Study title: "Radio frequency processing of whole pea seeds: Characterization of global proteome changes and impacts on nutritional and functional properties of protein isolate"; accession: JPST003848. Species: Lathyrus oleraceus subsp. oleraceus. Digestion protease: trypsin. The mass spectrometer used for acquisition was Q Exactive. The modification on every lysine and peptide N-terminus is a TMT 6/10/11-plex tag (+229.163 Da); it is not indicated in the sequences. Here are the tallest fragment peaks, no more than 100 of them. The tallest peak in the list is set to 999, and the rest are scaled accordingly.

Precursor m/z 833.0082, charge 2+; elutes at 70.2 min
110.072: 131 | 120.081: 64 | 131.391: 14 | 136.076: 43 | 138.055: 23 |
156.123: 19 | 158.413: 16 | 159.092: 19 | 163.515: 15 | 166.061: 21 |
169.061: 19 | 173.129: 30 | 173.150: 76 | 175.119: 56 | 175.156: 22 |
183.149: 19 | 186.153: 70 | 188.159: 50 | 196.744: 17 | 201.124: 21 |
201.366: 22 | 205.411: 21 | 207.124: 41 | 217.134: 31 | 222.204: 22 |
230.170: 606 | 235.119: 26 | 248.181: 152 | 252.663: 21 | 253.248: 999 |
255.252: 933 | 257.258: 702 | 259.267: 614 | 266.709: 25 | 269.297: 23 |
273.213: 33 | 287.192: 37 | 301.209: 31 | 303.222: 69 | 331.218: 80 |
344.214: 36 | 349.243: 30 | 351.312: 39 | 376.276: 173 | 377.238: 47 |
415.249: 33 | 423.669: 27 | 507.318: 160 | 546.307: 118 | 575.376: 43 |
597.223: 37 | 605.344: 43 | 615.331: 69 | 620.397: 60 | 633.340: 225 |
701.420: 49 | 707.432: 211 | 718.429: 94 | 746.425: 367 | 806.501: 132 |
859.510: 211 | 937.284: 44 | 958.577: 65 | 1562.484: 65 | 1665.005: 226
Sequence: TTNSLLVSLMK
Probability: 0.99
Precursor mass error: +4.2 ppm
Intensity explained: 37%
Backbone bonds with an ion: 9 of 10
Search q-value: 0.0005
Species: Pisum sativum
Neutral mass: 1664.002 Da
Residues the ladder does not order: T2-N3
Explained peaks: 230.170 [cleaved tag], 303.222 [a1], 331.218 [b1], 376.276 [y1], 507.318 [y2], 546.307 [b3], 605.344 [a4], 615.331 [b4-H2O], 620.397 [y3], 633.340 [b4], 707.432 [y4], 718.429 [a5], 746.425 [b5], 806.501 [y5], 859.510 [b6], 958.577 [b7], 1665.005 [precursor]